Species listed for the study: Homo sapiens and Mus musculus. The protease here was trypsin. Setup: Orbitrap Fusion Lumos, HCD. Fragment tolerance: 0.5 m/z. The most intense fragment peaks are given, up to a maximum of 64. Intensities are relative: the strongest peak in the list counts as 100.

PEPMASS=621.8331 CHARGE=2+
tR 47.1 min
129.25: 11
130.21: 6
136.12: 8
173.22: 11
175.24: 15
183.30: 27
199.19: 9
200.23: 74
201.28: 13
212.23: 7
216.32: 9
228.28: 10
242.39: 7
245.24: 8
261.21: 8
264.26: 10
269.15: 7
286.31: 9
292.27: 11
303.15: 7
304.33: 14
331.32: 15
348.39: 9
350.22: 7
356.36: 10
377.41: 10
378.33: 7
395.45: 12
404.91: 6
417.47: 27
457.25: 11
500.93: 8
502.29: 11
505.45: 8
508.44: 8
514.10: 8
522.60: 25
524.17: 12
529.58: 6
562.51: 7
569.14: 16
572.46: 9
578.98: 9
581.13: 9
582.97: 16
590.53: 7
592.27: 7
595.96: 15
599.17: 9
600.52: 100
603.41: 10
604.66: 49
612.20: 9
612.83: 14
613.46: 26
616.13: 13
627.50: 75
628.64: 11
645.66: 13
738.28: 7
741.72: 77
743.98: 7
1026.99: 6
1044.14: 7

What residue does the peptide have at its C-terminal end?
R = arginine.

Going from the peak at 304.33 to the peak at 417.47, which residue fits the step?
Measured gap 113.14 versus residue mass 113.08: a match to leucine or isoleucine (L/I).

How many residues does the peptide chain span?
It contains 10 residues.

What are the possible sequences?
AQMK[+43.0058]NPILER (highly likely, 90%)

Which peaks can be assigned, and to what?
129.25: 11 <n/a>
130.21: 6 <n/a>
136.12: 8 <n/a>
173.22: 11 <n/a>
175.24: 15 <y1>
183.30: 27 <b2-NH3>
199.19: 9 <n/a>
200.23: 74 <b2>
201.28: 13 <n/a>
212.23: 7 <n/a>
216.32: 9 <n/a>
228.28: 10 <n/a>
242.39: 7 <n/a>
245.24: 8 <n/a>
261.21: 8 <n/a>
264.26: 10 <n/a>
269.15: 7 <n/a>
286.31: 9 <y2-H2O>
292.27: 11 <n/a>
303.15: 7 <a3>
304.33: 14 <y2>
331.32: 15 <b3>
348.39: 9 <n/a>
350.22: 7 <n/a>
356.36: 10 <n/a>
377.41: 10 <n/a>
378.33: 7 <n/a>
395.45: 12 <n/a>
404.91: 6 <n/a>
417.47: 27 <y3>
457.25: 11 <n/a>
500.93: 8 <n/a>
502.29: 11 <b4>
505.45: 8 <n/a>
508.44: 8 <n/a>
514.10: 8 <n/a>
522.60: 25 <y8++>
524.17: 12 <n/a>
529.58: 6 <n/a>
562.51: 7 <n/a>
569.14: 16 <n/a>
572.46: 9 <n/a>
578.98: 9 <n/a>
581.13: 9 <n/a>
582.97: 16 <n/a>
590.53: 7 <n/a>
592.27: 7 <n/a>
595.96: 15 <n/a>
599.17: 9 <n/a>
600.52: 100 <n/a>
603.41: 10 <n/a>
604.66: 49 <n/a>
612.20: 9 <n/a>
612.83: 14 <parent-H2O++>
613.46: 26 <n/a>
616.13: 13 <n/a>
627.50: 75 <y5>
628.64: 11 <y5 isotope>
645.66: 13 <n/a>
738.28: 7 <n/a>
741.72: 77 <y6>
743.98: 7 <n/a>
1026.99: 6 <n/a>
1044.14: 7 <n/a>

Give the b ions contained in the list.
b2, b3 and b4.

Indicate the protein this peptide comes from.
Syntaxin-binding protein 1 (STXBP1, P61764, Homo sapiens), residues 162 to 171.